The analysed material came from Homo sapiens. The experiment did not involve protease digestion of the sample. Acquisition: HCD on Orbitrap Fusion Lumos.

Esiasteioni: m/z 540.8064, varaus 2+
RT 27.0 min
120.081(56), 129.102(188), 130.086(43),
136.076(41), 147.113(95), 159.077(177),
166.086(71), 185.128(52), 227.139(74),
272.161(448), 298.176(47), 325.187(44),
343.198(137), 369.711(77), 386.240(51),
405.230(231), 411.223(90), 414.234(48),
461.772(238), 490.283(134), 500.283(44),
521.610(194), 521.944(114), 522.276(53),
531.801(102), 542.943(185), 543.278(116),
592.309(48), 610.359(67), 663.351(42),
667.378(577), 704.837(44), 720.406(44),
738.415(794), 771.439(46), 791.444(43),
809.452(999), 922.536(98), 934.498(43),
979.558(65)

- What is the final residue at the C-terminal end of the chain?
  Lysine, written K.

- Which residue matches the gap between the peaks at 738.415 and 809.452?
  Observed 71.037, residue mass 71.037, matched to alanine (A).

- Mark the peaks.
  147.113 is y1 +K, 411.223 is y3 +TY, 610.359 is y5 +AK, 667.378 is y6 +G, 738.415 is y7 +A, 369.711 is y7 2+, 809.452 is y8 +A, 405.230 is y8 2+, 922.536 is y9 +L, 461.772 is y9 2+, 979.558 is y10 +G, 490.283 is y10 2+, 159.077 is b2 +TG, 272.161 is b3 +L, 343.198 is b4 +A, 414.234 is b5 +A, 771.439 is b9, 934.498 is b10 +Y, 129.102 is y1-H2O, 130.086 is y1-NH3, 720.406 is y7-H2O, 791.444 is y8-H2O, 325.187 is b4-H2O, 386.240 is a5, 531.801 is p-H2O 2+, 185.128 is internal LA, 136.076 is Imm-Y

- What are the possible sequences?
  {"TGLAAGAKTYK": "99%"}

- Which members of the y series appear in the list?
  y1, y3, y5, y6, y7, y8, y9 and y10.

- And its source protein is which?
  Carbamoyl-phosphate synthase [ammonia], mitochondrial (CPS1, P31327), residues 300 to 310.

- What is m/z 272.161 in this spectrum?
  mz=272.161; ion=b3; description=the first 3 residues (TGL), charge 1+

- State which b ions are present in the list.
  b2, b3, b4, b5, b9 and b10.